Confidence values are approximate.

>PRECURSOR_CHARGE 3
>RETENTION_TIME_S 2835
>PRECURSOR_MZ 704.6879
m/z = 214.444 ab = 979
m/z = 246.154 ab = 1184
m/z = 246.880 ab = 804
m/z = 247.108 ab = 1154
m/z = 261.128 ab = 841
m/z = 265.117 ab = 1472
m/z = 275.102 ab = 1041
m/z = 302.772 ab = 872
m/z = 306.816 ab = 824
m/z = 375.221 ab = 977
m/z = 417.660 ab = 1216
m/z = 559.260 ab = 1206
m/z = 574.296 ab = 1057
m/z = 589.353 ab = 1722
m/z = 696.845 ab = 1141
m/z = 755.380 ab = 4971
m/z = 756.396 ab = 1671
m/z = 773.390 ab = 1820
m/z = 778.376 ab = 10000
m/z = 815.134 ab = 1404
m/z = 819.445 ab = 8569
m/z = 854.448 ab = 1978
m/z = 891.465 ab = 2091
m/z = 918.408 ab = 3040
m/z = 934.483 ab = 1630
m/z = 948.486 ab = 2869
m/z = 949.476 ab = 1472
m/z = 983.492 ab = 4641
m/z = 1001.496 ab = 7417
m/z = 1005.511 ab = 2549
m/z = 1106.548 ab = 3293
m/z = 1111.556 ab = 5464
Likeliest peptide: EYQRPVVEYETETIEVK - 90%
Modifications: none
Chemical formula: C94H146N22O33
Intensity explained: 54%
Precursor neutral mass: 2111.042 Da
Order taken from the database: E1-V6, V7-E8, T11-E12, T13-I14, E15-V16
Identified fragments:
| m/z | ion |
|---|---|
| 375.221 | y3 |
| 589.353 | y5 |
| 819.445 | y7 |
| 948.486 | y8 |
| 1111.556 | y9 |
| 773.390 | b6 |
| 1001.496 | b8 |
| 983.492 | b16²⁺ |
| 275.102 | b2-H2O |
| 559.260 | b4-H2O |
| 755.380 | b6-H2O |
| 854.448 | b7-H2O |
| 265.117 | a2 |
Probable second peptide in the scan: SSQTGGIGFLNDGR, 2+, precursor 704.84. Ions: y5 574.296, y7 778.376, y8 891.465, y10 1005.511, y11 1106.548

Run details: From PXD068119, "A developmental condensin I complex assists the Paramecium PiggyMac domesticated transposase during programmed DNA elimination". Material from Paramecium tetraurelia was analysed. The proteins had been digested by trypsin. Instrument of acquisition: timsTOF Pro 2.